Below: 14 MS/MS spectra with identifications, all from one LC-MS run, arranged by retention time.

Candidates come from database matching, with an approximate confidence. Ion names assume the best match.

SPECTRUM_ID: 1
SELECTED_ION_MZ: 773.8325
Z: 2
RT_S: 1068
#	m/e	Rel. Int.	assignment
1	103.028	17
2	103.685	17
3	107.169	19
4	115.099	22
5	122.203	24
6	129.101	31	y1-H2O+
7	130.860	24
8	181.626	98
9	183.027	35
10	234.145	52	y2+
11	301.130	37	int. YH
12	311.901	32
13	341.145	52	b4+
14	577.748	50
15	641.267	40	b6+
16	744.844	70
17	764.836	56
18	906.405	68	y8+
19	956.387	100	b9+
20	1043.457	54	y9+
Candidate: PGGEYHSNNPEMSK, probable
Modified residues: none; Cleavages seen: 5 of 13; Neutral mass: 1545.650 Da; Residues the ladder does not order: P1-E4, S7-N9, P10-M12, S13-K14

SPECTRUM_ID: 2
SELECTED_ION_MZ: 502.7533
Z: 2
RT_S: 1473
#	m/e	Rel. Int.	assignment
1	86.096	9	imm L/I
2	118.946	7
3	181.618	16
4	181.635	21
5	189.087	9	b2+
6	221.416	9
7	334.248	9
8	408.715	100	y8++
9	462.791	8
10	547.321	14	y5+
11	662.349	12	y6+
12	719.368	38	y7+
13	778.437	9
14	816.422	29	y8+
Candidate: STPGDSLTAR, probable
Modified residues: none; Cleavages seen: 4 of 9; Neutral mass: 1003.492 Da; Residues the ladder does not order: S1-T2, S6-R10

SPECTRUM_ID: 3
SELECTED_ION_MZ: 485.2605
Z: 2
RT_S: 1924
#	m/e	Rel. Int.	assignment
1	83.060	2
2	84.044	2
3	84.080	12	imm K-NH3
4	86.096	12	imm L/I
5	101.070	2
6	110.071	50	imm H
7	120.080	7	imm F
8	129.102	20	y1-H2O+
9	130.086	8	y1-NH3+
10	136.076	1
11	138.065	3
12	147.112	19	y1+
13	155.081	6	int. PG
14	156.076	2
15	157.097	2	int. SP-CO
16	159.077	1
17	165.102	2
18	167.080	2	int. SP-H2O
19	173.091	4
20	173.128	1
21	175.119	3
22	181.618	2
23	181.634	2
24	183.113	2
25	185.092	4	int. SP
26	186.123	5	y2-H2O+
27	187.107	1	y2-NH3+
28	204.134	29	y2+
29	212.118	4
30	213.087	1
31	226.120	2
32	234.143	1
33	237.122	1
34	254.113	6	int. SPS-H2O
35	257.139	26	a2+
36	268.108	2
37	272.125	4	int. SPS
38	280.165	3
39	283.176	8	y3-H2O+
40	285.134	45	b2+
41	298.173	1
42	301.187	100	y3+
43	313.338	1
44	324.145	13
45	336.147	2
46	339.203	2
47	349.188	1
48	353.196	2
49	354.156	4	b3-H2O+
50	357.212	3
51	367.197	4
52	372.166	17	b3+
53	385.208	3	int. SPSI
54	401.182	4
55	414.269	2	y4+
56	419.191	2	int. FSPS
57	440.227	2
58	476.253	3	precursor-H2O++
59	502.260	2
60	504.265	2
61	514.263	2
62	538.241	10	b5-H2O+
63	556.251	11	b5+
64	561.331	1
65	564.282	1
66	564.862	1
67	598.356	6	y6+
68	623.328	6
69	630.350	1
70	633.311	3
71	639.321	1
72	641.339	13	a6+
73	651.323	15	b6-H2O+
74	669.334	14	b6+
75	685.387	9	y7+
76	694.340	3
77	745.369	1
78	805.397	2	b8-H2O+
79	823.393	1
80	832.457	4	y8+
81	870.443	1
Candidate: HFSPSIPGK, secure
Modified residues: none; Cleavages seen: 7 of 8; Neutral mass: 968.506 Da; Residues the ladder does not order: P4-S5

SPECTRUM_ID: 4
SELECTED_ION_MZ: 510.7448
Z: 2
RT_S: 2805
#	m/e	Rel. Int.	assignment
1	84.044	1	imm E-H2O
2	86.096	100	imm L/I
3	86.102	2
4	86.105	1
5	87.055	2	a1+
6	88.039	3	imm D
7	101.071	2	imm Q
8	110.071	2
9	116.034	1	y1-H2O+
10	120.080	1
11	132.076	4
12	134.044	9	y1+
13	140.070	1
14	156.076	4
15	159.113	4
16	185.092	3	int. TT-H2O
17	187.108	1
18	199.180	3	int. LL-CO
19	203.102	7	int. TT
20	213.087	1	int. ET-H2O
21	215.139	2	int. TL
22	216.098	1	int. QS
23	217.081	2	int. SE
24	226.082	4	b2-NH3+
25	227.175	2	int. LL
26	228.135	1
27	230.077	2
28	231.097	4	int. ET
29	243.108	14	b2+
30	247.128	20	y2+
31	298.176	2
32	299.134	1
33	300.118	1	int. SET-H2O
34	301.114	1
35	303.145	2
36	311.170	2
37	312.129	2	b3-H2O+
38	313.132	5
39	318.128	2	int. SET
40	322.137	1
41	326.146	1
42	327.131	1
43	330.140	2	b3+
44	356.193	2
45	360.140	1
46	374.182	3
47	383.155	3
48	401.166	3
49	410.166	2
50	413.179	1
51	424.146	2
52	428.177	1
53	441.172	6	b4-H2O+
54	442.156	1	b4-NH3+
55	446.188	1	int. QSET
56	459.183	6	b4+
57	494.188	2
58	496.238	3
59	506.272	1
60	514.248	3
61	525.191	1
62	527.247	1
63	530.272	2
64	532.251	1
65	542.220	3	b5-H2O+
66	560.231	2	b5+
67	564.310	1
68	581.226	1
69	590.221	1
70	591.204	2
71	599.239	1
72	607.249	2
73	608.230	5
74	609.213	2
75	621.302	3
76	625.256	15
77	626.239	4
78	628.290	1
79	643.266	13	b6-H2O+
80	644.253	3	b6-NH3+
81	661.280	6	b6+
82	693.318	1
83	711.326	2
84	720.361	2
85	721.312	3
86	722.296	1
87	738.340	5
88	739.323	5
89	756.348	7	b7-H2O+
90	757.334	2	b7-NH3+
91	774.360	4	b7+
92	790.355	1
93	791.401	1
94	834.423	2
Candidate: NQSETTLLD, secure
Modified residues: none; Cleavages seen: 7 of 8; Neutral mass: 1019.475 Da; Residues the ladder does not order: N1-Q2

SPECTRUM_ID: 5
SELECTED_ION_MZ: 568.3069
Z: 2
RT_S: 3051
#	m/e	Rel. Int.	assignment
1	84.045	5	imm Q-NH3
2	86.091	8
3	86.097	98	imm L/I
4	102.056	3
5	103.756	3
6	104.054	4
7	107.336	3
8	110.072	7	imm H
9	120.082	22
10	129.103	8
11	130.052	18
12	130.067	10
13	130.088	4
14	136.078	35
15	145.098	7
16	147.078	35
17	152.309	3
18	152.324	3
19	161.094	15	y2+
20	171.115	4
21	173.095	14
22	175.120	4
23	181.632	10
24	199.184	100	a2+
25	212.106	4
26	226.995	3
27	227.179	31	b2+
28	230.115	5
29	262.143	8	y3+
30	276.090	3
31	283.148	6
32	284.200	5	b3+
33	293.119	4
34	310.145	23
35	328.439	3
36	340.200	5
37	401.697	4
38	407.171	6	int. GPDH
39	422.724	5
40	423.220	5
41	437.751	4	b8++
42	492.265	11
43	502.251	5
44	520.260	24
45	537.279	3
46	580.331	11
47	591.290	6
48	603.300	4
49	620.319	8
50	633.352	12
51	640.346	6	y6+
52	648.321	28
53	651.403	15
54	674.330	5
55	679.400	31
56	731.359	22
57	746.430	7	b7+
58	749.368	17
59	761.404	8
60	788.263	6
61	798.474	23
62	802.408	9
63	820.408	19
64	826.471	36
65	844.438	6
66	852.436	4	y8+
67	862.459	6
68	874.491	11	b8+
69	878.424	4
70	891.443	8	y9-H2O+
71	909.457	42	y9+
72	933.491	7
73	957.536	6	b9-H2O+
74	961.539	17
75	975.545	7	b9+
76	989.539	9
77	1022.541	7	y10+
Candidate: LLGPDHIQTAA, secure
Modified residues: none; Cleavages seen: 7 of 10; Neutral mass: 1134.599 Da; Residues the ladder does not order: P4-D5, H6-I7

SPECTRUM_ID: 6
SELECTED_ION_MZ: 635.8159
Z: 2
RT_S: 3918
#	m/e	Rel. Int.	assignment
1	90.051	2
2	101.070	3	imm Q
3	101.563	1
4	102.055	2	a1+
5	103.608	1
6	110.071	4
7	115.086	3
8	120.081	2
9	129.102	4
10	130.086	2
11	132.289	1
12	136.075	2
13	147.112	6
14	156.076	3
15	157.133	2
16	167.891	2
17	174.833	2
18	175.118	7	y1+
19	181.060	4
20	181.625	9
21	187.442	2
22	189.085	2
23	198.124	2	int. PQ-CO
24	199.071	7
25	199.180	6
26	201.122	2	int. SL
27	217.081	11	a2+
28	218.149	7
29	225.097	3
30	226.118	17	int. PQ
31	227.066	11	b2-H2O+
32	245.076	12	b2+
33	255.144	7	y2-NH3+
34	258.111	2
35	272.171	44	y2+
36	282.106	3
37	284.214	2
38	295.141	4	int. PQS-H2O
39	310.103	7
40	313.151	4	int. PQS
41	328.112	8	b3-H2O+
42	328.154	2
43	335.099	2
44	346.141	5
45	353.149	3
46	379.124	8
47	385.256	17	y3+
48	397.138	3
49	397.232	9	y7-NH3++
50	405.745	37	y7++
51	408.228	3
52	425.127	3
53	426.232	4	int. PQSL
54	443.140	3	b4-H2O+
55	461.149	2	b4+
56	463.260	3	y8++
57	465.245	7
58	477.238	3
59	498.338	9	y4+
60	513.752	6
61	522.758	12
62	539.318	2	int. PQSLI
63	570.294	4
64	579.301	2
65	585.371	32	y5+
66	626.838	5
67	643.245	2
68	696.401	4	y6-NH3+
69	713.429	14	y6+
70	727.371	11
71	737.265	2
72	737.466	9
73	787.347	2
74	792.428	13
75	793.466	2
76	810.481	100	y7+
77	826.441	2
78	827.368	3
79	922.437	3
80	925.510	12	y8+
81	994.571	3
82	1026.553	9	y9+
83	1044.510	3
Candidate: EDTDPQSLIPR, secure
Modified residues: none; Cleavages seen: 9 of 10; Neutral mass: 1269.617 Da; Residues the ladder does not order: E1-D2

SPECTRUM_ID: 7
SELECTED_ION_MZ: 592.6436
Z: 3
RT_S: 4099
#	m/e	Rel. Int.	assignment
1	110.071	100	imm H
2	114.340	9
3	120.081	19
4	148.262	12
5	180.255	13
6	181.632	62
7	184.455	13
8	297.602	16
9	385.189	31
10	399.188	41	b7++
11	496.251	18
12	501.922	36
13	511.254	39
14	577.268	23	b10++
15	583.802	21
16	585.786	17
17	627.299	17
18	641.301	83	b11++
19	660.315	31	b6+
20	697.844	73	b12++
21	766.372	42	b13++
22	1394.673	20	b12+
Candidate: GRPGYEHLNEQLHIL, probable
Modified residues: none; Cleavages seen: 6 of 14; Neutral mass: 1774.909 Da; Residues the ladder does not order: G1-E6, L8-E10

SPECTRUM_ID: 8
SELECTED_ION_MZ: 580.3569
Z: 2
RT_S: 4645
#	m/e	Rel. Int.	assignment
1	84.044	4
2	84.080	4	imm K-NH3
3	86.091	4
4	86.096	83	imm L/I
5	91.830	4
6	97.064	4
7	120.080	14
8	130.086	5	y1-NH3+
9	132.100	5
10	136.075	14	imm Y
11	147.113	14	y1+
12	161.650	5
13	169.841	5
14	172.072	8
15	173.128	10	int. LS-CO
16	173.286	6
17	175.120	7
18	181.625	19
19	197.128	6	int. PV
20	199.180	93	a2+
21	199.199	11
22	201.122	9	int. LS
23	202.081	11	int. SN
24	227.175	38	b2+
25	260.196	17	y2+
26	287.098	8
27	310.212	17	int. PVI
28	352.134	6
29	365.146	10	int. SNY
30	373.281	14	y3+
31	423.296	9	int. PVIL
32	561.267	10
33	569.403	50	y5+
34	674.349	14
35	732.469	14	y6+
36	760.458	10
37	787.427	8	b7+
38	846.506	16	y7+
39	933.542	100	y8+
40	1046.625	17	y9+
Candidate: ILSNYPVILK, secure
Modified residues: none; Cleavages seen: 8 of 9; Neutral mass: 1158.699 Da; Residues the ladder does not order: P6-V7

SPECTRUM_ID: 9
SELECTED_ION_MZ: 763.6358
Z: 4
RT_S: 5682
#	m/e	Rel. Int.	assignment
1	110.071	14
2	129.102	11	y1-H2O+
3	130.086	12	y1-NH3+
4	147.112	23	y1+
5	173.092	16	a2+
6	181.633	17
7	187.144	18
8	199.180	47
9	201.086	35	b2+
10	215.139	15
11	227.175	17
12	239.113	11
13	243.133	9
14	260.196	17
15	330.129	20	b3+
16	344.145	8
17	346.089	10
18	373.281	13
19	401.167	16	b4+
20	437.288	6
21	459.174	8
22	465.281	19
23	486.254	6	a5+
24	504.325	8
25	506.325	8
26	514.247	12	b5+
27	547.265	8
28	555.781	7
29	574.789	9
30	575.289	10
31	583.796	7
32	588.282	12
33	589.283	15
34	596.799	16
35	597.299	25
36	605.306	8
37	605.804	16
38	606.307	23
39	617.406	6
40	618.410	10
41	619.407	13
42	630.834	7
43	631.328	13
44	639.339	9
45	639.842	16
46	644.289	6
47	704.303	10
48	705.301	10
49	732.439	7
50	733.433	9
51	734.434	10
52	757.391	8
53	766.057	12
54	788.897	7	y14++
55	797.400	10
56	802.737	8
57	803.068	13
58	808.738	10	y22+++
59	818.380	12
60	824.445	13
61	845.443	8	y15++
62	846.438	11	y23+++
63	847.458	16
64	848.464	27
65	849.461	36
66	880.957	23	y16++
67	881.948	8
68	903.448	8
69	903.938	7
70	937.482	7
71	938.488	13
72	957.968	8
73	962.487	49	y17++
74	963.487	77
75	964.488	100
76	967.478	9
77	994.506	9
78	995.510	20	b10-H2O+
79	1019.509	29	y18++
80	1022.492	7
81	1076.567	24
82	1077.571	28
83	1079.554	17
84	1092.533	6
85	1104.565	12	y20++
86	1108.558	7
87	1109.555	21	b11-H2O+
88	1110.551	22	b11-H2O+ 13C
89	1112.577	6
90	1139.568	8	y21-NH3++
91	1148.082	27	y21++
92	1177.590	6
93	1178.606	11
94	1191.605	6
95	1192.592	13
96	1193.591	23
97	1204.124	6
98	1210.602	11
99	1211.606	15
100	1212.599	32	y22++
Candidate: AEEALIESGLNYAIVRPGGMERPTDAYK via the M+1 peak, secure
Modified residues: none; Cleavages seen: 13 of 27; Neutral mass: 3050.514 Da (M+1 peak); Residues the ladder does not order: A1-E2, G9-L10, V15-Y27

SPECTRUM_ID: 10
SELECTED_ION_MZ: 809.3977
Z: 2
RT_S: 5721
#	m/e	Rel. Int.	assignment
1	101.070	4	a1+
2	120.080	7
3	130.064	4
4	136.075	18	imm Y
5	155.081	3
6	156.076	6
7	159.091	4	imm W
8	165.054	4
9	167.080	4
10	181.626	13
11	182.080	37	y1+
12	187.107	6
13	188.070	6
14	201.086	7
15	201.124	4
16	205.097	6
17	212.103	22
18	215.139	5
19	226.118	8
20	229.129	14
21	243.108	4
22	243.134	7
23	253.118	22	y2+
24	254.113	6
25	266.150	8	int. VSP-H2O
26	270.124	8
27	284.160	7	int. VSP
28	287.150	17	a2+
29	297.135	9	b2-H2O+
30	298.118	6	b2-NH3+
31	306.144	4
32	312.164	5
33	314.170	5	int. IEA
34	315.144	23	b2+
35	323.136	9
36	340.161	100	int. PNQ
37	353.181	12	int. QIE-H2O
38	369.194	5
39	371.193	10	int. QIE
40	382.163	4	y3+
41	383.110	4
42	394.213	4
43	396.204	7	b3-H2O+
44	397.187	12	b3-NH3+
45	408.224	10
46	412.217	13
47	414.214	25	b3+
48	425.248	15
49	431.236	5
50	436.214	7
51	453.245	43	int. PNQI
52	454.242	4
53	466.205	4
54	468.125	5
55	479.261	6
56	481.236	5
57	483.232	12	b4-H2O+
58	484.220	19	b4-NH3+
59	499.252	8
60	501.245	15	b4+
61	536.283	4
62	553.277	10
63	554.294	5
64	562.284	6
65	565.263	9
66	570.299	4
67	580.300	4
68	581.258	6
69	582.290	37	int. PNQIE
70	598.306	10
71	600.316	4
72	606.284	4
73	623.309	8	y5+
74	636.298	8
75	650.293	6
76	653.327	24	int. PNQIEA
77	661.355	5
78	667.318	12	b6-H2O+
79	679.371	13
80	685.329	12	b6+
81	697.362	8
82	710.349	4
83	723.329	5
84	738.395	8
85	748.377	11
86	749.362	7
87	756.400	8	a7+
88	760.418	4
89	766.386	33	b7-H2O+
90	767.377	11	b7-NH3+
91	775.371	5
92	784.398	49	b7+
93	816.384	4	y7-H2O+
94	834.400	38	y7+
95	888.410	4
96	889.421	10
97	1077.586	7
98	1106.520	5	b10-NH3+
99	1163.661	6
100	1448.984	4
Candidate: QWVSPSVPNQIEAY, secure
Modified residues: none; Cleavages seen: 9 of 13; Neutral mass: 1616.781 Da; Residues the ladder does not order: Q1-W2, P5-S6, P8-N9, Q10-I11

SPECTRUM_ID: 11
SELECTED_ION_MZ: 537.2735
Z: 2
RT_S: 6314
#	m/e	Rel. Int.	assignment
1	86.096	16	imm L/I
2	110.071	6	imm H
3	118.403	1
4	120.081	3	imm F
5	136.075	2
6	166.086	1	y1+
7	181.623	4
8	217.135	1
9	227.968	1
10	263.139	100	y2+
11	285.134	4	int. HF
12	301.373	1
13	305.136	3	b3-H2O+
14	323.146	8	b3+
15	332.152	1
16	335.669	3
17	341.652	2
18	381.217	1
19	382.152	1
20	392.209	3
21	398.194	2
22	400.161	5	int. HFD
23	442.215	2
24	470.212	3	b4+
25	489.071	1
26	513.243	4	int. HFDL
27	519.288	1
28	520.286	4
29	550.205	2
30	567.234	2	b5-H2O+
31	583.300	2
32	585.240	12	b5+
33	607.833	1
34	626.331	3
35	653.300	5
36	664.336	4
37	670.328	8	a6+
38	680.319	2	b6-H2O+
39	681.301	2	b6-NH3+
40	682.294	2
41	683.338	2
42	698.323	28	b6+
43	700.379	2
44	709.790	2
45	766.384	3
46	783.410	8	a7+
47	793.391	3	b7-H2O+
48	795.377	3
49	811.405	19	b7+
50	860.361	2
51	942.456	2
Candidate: GQHFDLLPF, secure
Modified residues: none; Cleavages seen: 6 of 8; Neutral mass: 1072.532 Da; Residues the ladder does not order: G1-H3

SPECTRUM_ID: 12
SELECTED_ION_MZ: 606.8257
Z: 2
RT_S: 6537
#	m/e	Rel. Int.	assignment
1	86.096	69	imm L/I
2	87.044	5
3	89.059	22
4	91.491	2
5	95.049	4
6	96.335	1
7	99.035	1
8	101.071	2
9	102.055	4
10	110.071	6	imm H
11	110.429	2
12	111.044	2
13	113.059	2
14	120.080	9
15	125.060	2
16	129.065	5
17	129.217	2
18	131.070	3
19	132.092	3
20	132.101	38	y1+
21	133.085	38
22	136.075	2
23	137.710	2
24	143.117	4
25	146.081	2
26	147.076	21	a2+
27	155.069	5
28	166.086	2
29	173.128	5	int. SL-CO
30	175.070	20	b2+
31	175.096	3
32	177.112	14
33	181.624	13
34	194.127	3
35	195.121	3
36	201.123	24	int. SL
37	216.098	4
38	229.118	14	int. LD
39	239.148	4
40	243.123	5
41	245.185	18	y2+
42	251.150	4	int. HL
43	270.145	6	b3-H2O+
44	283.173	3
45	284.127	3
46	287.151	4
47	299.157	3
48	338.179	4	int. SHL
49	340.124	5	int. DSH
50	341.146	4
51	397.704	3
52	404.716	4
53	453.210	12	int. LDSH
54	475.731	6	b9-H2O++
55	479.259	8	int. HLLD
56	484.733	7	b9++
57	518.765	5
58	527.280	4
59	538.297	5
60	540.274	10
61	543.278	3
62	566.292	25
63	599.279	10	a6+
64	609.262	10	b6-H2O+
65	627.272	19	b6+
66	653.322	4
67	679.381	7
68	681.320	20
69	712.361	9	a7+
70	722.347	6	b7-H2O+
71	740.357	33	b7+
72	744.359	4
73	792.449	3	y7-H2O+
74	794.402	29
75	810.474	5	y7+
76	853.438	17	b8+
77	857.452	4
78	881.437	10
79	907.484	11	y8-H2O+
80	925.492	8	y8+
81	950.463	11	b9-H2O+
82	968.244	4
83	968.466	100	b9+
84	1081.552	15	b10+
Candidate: SSLDSHLLDLL, secure
Modified residues: none; Cleavages seen: 8 of 10; Neutral mass: 1211.637 Da; Residues the ladder does not order: S5-H6

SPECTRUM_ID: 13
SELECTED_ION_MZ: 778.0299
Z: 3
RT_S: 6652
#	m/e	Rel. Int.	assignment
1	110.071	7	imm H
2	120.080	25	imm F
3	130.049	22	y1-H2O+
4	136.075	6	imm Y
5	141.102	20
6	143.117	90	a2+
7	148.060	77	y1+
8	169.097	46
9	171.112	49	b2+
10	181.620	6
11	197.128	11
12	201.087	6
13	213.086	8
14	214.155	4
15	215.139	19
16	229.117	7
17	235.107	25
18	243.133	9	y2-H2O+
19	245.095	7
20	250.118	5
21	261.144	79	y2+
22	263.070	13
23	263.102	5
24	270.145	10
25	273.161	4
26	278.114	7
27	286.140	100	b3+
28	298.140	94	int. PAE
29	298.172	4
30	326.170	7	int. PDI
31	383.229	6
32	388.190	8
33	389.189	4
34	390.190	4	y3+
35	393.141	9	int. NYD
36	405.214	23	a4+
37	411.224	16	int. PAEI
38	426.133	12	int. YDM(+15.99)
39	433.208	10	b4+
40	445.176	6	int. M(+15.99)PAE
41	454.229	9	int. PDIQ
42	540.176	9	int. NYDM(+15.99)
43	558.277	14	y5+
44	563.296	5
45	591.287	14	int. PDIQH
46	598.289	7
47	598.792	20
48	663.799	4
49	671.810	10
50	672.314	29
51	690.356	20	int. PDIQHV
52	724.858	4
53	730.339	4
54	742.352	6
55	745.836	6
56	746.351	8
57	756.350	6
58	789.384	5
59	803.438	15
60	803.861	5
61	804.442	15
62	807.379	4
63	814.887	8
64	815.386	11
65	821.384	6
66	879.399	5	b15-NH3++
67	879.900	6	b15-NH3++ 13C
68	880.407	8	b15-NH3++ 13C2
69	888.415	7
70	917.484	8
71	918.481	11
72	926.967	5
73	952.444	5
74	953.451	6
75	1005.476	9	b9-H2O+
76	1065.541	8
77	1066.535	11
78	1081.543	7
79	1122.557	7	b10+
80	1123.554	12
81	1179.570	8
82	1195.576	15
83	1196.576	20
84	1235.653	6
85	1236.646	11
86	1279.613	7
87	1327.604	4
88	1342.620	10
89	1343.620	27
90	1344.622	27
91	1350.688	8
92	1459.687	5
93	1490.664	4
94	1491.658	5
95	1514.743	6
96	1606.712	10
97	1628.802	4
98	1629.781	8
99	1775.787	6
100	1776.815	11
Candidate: GLDFPDIQHVINYDM(+15.99)PAEIE, probable
Modified residues: oxidation on M15; Cleavages seen: 8 of 19; Neutral mass: 2331.068 Da; Residues the ladder does not order: G1-L2, P5-V10, I11-M15, P16-A17

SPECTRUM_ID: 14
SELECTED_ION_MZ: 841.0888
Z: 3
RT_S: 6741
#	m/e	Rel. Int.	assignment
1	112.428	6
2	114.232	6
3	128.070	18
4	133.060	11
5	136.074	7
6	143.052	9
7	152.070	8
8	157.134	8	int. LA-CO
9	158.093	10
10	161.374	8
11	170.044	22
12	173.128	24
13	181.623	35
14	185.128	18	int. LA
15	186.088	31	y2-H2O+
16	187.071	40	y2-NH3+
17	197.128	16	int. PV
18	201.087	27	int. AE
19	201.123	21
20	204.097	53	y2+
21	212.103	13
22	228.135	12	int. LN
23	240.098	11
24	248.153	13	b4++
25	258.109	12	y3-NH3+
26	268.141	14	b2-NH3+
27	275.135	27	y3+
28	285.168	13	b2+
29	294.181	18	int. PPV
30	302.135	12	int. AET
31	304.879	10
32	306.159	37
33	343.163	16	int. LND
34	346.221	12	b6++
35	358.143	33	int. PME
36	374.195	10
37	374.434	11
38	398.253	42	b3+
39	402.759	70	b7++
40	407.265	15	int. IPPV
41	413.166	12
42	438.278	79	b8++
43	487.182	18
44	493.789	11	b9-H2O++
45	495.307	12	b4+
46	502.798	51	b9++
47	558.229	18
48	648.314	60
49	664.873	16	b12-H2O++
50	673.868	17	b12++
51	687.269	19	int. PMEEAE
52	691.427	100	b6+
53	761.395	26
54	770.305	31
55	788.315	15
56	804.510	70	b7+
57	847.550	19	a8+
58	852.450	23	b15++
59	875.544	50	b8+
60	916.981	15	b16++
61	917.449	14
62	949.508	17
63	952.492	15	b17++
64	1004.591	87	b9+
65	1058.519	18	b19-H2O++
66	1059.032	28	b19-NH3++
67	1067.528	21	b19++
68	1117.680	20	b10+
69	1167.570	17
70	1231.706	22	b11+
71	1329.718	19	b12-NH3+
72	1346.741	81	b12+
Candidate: QRIPPVLAELNDPMEEAETIANA, secure
Modified residues: none; Cleavages seen: 16 of 22; Neutral mass: 2520.245 Da; Residues the ladder does not order: Q1-R2, P5-V6, P13-E15, E18-T19, N22-A23

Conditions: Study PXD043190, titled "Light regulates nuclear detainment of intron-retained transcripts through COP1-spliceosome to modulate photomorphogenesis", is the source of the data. Species: Arabidopsis thaliana. Experimental condition: genotype: DCS2 overexpression (YFP tag); treatment: immunoprecipitation bait DCS2 (YFP tag). The digestion used trypsin. Setup: Orbitrap Fusion, HCD.